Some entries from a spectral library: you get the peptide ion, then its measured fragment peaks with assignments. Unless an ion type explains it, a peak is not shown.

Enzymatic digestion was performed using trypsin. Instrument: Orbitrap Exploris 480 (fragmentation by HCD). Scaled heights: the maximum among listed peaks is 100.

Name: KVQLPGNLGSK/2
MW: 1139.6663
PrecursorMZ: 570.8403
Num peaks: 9
129.101 100 y1-H2O
130.085 16 y1-NH3
147.112 36 y1
562.322 13 precursor-NH3 2+
672.362 82 y7
785.449 22 y8
896.481 33 y9-NH3
913.497 59 y9
1012.559 24 y10
Reliability: 0.99